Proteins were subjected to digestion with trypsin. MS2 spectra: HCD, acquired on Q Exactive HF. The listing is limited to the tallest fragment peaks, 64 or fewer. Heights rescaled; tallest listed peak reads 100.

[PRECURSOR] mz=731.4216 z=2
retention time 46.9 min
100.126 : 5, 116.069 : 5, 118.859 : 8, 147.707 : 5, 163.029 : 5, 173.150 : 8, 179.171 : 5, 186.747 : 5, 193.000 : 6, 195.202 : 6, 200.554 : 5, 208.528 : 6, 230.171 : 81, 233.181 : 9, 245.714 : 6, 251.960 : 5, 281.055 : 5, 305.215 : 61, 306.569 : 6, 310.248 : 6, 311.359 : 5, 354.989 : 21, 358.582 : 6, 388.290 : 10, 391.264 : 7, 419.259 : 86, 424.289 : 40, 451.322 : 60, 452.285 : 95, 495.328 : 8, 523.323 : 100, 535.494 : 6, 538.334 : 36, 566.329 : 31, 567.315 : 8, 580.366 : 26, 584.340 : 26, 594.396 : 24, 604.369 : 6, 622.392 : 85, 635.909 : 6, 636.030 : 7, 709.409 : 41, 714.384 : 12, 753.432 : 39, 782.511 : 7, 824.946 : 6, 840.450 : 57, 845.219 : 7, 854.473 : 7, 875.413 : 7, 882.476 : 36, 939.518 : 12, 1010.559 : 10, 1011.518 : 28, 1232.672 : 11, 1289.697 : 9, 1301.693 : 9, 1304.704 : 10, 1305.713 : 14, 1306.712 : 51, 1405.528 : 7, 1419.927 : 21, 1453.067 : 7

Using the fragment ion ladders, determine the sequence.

The neutral mass calculated from the precursor m/z 731.4216 and charge 2+ is 1460.829 Da.

y series, reading in from the C-terminus, initial value water plus a proton (19.018):
y1 451.322: +432.304 = K(+304.21)
y2 580.366: +129.044 = E
y3 709.409: +129.043 = E
y4 840.450: +131.041 = M
y5 939.518: +99.068 = V
y6 1010.559: +71.041 = A
Gap between the last y ion and the whole peptide (MH+): 451.28 = F with the terminal +304.21

b series, read from the N-terminus, beginning at a proton (1.007):
b1 452.285: +451.278 = F with the terminal +304.21
b2 523.323: +71.038 = A
b3 622.392: +99.069 = V
b4 753.432: +131.040 = M
b5 882.476: +129.044 = E
b6 1011.518: +129.042 = E
The gap from the last b ion to the whole peptide (MH+, less water) is 432.31, which corresponds to K(+304.21)

The match is the peptide [TMTpro]-FAVMEEK[TMTpro]. Its calculated mass is 1460.819 Da.

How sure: almost certain
Assignments: 305.215: whole tag; 424.289: a1; 451.322: y1; 452.285: b1; 495.328: a2; 523.323: b2; 580.366: y2; 594.396: a3; 622.392: b3; 709.409: y3; 753.432: b4; 840.450: y4; 882.476: b5; 939.518: y5; 1010.559: y6; 1011.518: b6